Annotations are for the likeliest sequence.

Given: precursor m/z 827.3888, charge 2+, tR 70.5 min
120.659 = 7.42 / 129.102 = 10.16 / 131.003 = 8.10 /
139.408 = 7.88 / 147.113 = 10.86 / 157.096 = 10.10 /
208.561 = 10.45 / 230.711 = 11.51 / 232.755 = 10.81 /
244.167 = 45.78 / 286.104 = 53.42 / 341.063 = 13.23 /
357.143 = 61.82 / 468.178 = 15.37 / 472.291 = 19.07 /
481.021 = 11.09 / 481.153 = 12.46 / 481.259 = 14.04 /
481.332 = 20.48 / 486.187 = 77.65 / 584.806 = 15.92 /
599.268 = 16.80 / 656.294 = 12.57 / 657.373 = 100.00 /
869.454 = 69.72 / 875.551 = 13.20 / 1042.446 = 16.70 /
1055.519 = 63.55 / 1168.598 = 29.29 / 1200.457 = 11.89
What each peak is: b2 at 286.104, b3 at 357.143, b4-H2O at 468.178, b4 at 486.187, y10++ at 584.806, b5 at 599.268, b6 at 656.294, y5 at 657.373, y7 at 869.454, y9 at 1055.519, y10 at 1168.598
ID: (+27.99)-QEAELGEPDPEQKR
ID confidence: fairly high
Modifications: formylation on the N-terminus
Calculated mass: 1652.7642 Da
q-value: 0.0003
Source protein: Myosin phosphatase Rho-interacting protein (MPRIP, Q6WCQ1)
Species: Homo sapiens

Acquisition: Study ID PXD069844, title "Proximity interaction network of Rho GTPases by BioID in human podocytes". The sample was sourced from Homo sapiens. Sample details: material: immortalized podocytes, streptavidin pulldown; treatment: BioID bait Rac1; genotype: wild type. Protein digestion was performed with trypsin. Run on Orbitrap Fusion.